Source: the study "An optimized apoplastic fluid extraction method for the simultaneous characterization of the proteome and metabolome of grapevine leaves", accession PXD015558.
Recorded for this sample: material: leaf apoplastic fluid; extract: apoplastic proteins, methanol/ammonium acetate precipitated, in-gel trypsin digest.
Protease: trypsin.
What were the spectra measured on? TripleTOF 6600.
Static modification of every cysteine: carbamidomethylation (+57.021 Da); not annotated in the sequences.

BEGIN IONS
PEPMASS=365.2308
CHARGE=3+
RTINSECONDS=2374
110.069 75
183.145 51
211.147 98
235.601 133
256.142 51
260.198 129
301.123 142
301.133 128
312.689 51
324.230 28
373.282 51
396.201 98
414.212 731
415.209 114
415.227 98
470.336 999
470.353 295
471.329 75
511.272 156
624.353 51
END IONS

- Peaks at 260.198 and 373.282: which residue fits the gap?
  The spacing comes out at 113.084. That corresponds to leucine or isoleucine (L/I), residue mass 113.084.

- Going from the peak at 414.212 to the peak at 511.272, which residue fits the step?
  A difference of 97.060 is observed; it matches proline (P), residue mass 97.053.

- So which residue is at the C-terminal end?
  Lysine, i.e. K.

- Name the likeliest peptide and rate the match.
  HYLPLPIIK
Probability: 0.99

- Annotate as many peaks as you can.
  y2 at 260.198; y3 at 373.282; y4 at 470.336; b2 at 301.133; b3 at 414.212; b4 at 511.272; b4 2+ at 256.142; b5 at 624.353; b5 2+ at 312.689; b3-H2O at 396.201; LP internal at 211.147; LPL internal at 324.230; H immonium at 110.069; b3 M+1 at 415.209

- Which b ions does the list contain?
  b2, b3, b4 and b5.

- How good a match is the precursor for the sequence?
  Calculated m/z 365.2305 implies an error of +0.9 ppm.